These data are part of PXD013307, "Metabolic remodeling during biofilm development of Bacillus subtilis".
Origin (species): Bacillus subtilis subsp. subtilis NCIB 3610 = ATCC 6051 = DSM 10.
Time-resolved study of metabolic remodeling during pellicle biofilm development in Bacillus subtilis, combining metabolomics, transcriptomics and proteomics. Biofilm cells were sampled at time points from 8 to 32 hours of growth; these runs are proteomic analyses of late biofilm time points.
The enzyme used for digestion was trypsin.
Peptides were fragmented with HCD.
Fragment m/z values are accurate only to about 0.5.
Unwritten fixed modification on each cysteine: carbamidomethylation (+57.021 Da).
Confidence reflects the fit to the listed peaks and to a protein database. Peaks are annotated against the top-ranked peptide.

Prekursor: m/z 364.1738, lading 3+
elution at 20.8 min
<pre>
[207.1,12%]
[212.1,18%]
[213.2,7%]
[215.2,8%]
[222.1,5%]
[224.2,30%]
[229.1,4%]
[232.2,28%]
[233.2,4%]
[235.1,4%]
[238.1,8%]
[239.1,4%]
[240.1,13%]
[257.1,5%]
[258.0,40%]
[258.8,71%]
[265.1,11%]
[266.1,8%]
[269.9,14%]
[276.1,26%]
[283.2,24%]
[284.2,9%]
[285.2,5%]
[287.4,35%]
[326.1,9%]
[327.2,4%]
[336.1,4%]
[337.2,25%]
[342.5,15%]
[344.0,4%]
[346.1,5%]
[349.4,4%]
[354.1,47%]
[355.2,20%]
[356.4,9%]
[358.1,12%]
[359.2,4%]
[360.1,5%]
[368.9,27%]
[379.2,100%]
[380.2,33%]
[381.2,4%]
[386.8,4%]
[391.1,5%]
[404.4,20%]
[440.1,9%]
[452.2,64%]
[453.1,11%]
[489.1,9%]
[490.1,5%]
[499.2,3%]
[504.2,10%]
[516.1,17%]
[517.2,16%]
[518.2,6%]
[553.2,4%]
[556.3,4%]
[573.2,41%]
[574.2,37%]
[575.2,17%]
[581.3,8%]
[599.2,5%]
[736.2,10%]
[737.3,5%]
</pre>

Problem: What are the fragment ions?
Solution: y2+ 232.2 | y3+ 379.2 | y4+ 516.1 | y4++ 258.8 | y5+ 573.2 | y5++ 287.4 | y6+ 736.2 | y6++ 368.9 | y7++ 404.4 | y4-NH3+ 499.2 | y5-NH3+ 556.3 | prec-H2O+++ 358.1 | y3+ 13C 380.2 | y6+ 13C 737.3

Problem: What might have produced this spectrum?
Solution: (pyro)-QTAAYGHFGR
Assignment confidence: 99%